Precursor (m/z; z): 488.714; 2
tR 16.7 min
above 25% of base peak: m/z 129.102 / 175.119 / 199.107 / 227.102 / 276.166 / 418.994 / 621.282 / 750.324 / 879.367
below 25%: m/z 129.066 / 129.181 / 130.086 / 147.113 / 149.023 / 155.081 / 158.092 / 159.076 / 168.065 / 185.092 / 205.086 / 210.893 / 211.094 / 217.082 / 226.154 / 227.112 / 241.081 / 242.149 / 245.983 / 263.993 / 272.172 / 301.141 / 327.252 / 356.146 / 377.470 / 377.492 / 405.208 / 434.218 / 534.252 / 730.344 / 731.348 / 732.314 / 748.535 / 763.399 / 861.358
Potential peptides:
  PEESEETR (confident, 99%)
Mods: none
Monoisotopic mass: 975.4145 Da
Backbone bonds with an ion: 7 of 7
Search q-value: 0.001
Protein match: Condensin complex subunit 1 (NCAPD2, Q15021)
Protein positions: 554-561
Observed mass: 975.413 Da
Specificity: one end was not made by the enzyme
Order not shown by the fragments: none
Peak annotations: 158.092 y1-NH3+, 175.119 y1+, 199.107 a2+, 217.082 int ES, 227.102 b2+, 276.166 y2+, 356.146 b3+, 405.208 y3+, 534.252 y4+, 621.282 y5+, 732.314 y6-H2O+, 750.324 y6+, 861.358 y7-H2O+, 879.367 y7+

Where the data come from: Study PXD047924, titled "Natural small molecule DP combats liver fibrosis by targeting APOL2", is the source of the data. Derived from Homo sapiens. Enzyme: trypsin. Peptides were fragmented with HCD and the spectra were recorded on Q Exactive.